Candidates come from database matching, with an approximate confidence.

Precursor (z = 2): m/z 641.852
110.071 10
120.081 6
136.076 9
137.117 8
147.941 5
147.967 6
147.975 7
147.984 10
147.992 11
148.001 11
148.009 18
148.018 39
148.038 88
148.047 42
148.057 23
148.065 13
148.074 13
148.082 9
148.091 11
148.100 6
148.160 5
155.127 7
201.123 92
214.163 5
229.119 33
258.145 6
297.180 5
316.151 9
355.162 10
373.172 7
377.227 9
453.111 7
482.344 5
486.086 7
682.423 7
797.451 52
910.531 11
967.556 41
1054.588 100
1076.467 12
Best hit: DLSGLDAETLLK[Label:13C(6)15N(2)] (prob. 99%)
Monoisotopic mass: 1281.6907 Da; Bond coverage: 7 of 11; Protein: Tyrosine-protein phosphatase non-receptor type 6 (PTPN6, P29350); Residues: 8-19; Taxon: Homo sapiens; Precursor neutral mass: 1281.689 Da; Residues the ladder does not order: D1-L2, A7-E8, T9-L11
Matched peaks:
m/z 137.117: y1-H2O
m/z 155.127: y1
m/z 201.123: a2
m/z 229.119: b2
m/z 258.145: int LSG
m/z 316.151: b3
m/z 355.162: b4-H2O
m/z 373.172: b4
m/z 482.344: y4
m/z 682.423: y6
m/z 797.451: y7
m/z 910.531: y8
m/z 967.556: y9
m/z 1054.588: y10

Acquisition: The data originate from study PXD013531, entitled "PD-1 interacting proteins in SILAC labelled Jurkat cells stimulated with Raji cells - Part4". The sample material stems from Homo sapiens. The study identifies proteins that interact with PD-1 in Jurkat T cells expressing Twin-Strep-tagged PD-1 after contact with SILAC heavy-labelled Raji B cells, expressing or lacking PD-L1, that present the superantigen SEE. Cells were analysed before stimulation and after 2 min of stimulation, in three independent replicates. Sample details: strain: Jurkat T cells with heavy-labelled Raji B cells; material: PD-1-OST affinity-purified complexes from cell lysate; extract: Strep-Tactin affinity purification. Peptides were generated by digestion with trypsin. MS/MS acquired on Orbitrap Fusion Lumos. Processing: isotope clusters collapsed and converted to charge 1; other peaks left as measured.